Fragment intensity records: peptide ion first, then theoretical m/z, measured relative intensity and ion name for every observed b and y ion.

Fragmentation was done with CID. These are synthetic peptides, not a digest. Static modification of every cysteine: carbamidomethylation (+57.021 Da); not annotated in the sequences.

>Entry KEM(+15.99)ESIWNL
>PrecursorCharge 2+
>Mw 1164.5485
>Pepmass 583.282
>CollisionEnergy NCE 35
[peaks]
m=246.145 i=25 [y2]; m=405.180 i=6 [b3]; m=432.224 i=52 [y3];
m=460.713 i=17 [b7++]; m=517.734 i=100 [b8++]; m=534.223 i=9 [b4];
m=545.308 i=9 [y4]; m=621.255 i=11 [b5]; m=632.340 i=5 [y5];
m=734.339 i=99 [b6]; m=761.383 i=3 [y6]; m=908.418 i=2 [y7];
m=920.418 i=63 [b7]; m=1034.461 i=23 [b8]

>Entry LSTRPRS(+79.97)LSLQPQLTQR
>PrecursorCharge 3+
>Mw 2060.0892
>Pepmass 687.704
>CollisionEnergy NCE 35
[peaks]
m=201.123 i=2 [b2]; m=229.640 i=1 [b4++]; m=259.158 i=3 [y4++];
m=302.171 i=2 [b3]; m=303.178 i=3 [y2]; m=356.217 i=4 [b6++];
m=371.714 i=8 [y6++]; m=404.225 i=8 [y3]; m=439.716 i=8 [b7++];
m=458.272 i=19 [b4]; m=492.285 i=4 [y8++]; m=496.258 i=9 [b8++];
m=517.309 i=9 [y4]; m=535.801 i=4 [y9++]; m=539.774 i=16 [b9++];
m=555.325 i=7 [b5]; m=592.343 i=6 [y10++]; m=596.316 i=25 [b10++];
m=645.368 i=16 [y5]; m=660.345 i=90 [b11++]; m=675.842 i=31 [y11++];
m=708.872 i=3 [b12++]; m=711.426 i=2 [b6]; m=742.421 i=100 [y6];
m=753.893 i=12 [y12++]; m=772.901 i=5 [b13++]; m=802.419 i=19 [y13++];
m=829.443 i=6 [b14++]; m=870.479 i=17 [y7]; m=878.424 i=5 [b7];
m=879.967 i=2 [b15++]; m=880.470 i=3 [y14++]; m=930.994 i=9 [y15++];
m=943.996 i=24 [b16++]; m=974.510 i=6 [y16++]; m=983.563 i=14 [y8];
m=991.508 i=5 [b8]; m=1070.595 i=7 [y9]; m=1183.679 i=4 [y10];
m=1191.625 i=2 [b10]; m=1319.683 i=2 [b11]

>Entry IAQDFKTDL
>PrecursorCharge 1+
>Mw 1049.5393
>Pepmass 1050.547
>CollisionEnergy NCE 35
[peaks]
m=348.177 i=2 [y3]; m=428.214 i=6 [b4]; m=476.271 i=18 [y4];
m=575.282 i=20 [b5]; m=623.340 i=24 [y5]; m=703.377 i=22 [b6];
m=738.367 i=10 [y6]; m=804.425 i=60 [b7]; m=866.425 i=9 [y7];
m=919.452 i=100 [b8]; m=937.463 i=12 [y8]

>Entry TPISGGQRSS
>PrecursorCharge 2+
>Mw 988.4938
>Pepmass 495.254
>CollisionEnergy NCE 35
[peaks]
m=199.108 i=7 [b2]; m=312.192 i=23 [b3]; m=349.183 i=4 [y3];
m=396.204 i=31 [y8++]; m=399.224 i=25 [b4]; m=442.733 i=21 [b9++];
m=444.730 i=43 [y9++]; m=456.245 i=6 [b5]; m=477.242 i=31 [y4];
m=513.267 i=12 [b6]; m=534.263 i=9 [y5]; m=591.284 i=51 [y6];
m=678.317 i=100 [y7]; m=791.401 i=27 [y8]; m=797.426 i=1 [b8];
m=888.453 i=2 [y9]

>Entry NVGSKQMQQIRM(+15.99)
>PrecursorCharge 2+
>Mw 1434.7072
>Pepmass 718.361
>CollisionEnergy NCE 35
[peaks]
m=322.154 i=21 [y2]; m=358.172 i=5 [b4]; m=435.238 i=11 [y3];
m=486.267 i=5 [b5]; m=539.778 i=11 [y8++]; m=563.297 i=21 [y4];
m=583.294 i=16 [y9++]; m=611.805 i=100 [y10++]; m=614.326 i=16 [b6];
m=635.838 i=63 [b11++]; m=661.339 i=32 [y11++]; m=691.356 i=26 [y5];
m=745.366 i=5 [b7]; m=822.396 i=37 [y6]; m=873.425 i=11 [b8];
m=950.455 i=63 [y7]; m=1001.483 i=11 [b9]; m=1078.550 i=11 [y8];
m=1114.567 i=16 [b10]; m=1222.603 i=21 [y10]

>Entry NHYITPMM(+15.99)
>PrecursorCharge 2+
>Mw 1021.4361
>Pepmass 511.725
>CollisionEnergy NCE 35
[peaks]
m=166.053 i=14 [y1]; m=252.109 i=2 [b2]; m=297.094 i=3 [y2];
m=394.146 i=100 [y3]; m=415.172 i=5 [b3]; m=429.202 i=2 [b7++];
m=454.704 i=2 [y7++]; m=495.194 i=42 [y4]; m=528.257 i=35 [b4];
m=629.304 i=86 [b5]; m=726.357 i=1 [b6]; m=771.342 i=2 [y6];
m=857.397 i=34 [b7]

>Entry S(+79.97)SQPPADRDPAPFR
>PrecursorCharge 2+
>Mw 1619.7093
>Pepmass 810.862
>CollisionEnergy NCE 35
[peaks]
m=419.240 i=2 [y3]; m=429.733 i=4 [y7++]; m=587.330 i=100 [y5];
m=619.817 i=73 [y11++]; m=683.847 i=4 [y12++]; m=702.357 i=2 [y6];
m=727.363 i=26 [y13++]; m=858.458 i=5 [y7]; m=919.367 i=2 [b8];
m=1034.394 i=39 [b9]

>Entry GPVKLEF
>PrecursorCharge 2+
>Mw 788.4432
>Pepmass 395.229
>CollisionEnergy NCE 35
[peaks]
m=155.081 i=18 [b2]; m=166.086 i=66 [y1]; m=254.150 i=12 [b3];
m=295.129 i=2 [y2]; m=312.689 i=8 [b6++]; m=318.192 i=3 [y5++];
m=366.718 i=13 [y6++]; m=382.245 i=5 [b4]; m=408.213 i=3 [y3];
m=495.329 i=7 [b5]; m=536.308 i=36 [y4]; m=624.372 i=100 [b6];
m=635.376 i=49 [y5]

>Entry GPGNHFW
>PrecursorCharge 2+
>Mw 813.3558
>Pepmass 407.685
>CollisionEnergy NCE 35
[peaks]
m=155.081 i=19 [b2]; m=205.097 i=51 [y1]; m=212.103 i=4 [b3];
m=305.640 i=10 [b6++]; m=326.146 i=7 [b4]; m=330.648 i=4 [y5++];
m=352.166 i=33 [y2]; m=379.174 i=100 [y6++]; m=463.205 i=26 [b5];
m=489.224 i=11 [y3]; m=603.267 i=8 [y4]; m=610.273 i=78 [b6];
m=660.289 i=92 [y5]; m=757.342 i=1 [y6]

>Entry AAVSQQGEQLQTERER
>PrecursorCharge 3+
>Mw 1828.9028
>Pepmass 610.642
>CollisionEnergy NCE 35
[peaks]
m=242.150 i=14 [b3]; m=329.182 i=8 [b4]; m=345.680 i=3 [y5++];
m=457.241 i=8 [b5]; m=530.281 i=25 [y8++]; m=585.299 i=11 [b6];
m=589.305 i=6 [y4]; m=594.802 i=3 [y9++]; m=623.313 i=58 [y10++];
m=687.342 i=78 [y11++]; m=751.371 i=61 [y12++]; m=794.887 i=100 [y13++];
m=844.422 i=89 [y14++]; m=879.940 i=3 [y15++]

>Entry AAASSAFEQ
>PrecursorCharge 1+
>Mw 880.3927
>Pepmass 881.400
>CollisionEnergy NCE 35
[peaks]
m=276.119 i=2 [y2]; m=388.183 i=3 [b5]; m=423.187 i=19 [y3];
m=459.220 i=15 [b6]; m=494.225 i=10 [y4]; m=581.257 i=15 [y5];
m=606.288 i=42 [b7]; m=668.289 i=23 [y6]; m=735.331 i=100 [b8];
m=739.326 i=27 [y7]; m=810.363 i=2 [y8]

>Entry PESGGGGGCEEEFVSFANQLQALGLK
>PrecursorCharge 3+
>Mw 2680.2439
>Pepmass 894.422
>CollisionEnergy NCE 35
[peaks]
m=260.197 i=3 [y2]; m=314.135 i=5 [b3]; m=317.218 i=42 [y3];
m=371.156 i=3 [b4]; m=428.178 i=3 [b5]; m=430.302 i=20 [y4];
m=485.199 i=5 [b6]; m=492.795 i=5 [y9++]; m=501.340 i=43 [y5];
m=528.314 i=7 [y10++]; m=542.221 i=5 [b7]; m=599.242 i=5 [b8];
m=601.848 i=20 [y11++]; m=629.398 i=55 [y6]; m=645.364 i=15 [y12++];
m=694.898 i=18 [y13++]; m=742.482 i=55 [y7]; m=759.273 i=10 [b9];
m=768.433 i=13 [y14++]; m=832.954 i=18 [y15++]; m=870.541 i=37 [y8];
m=897.475 i=2 [y16++]; m=961.997 i=15 [y17++]; m=984.584 i=100 [y9];
m=1017.358 i=23 [b11]; m=1042.012 i=12 [y18++]; m=1055.621 i=63 [y10];
m=1070.523 i=12 [y19++]; m=1099.033 i=13 [y20++]; m=1127.544 i=77 [y21++];
m=1146.400 i=50 [b12]; m=1156.055 i=10 [y22++]; m=1184.566 i=22 [y23++];
m=1202.689 i=30 [y11]; m=1228.082 i=12 [y24++]; m=1289.721 i=25 [y12];
m=1292.603 i=3 [y25++]; m=1293.469 i=33 [b13]; m=1388.790 i=12 [y13];
m=1392.537 i=68 [b14]; m=1479.569 i=13 [b15]; m=1626.638 i=8 [b16];
m=1697.675 i=10 [b17]

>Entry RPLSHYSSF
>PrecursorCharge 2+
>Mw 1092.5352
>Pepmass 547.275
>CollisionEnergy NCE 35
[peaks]
m=166.086 i=13 [y1]; m=227.642 i=5 [b4++]; m=253.118 i=26 [y2];
m=254.161 i=35 [b2]; m=296.172 i=15 [b5++]; m=320.640 i=5 [y5++];
m=340.150 i=12 [y3]; m=364.156 i=75 [y6++]; m=367.245 i=8 [b3];
m=377.703 i=55 [b6++]; m=421.219 i=100 [b7++]; m=454.277 i=15 [b4];
m=464.735 i=81 [b8++]; m=469.224 i=4 [y8++]; m=503.214 i=29 [y4];
m=591.336 i=92 [b5]; m=640.273 i=8 [y5]; m=727.305 i=12 [y6];
m=754.399 i=64 [b6]; m=840.389 i=2 [y7]; m=841.432 i=24 [b7];
m=928.464 i=5 [b8]; m=937.441 i=5 [y8]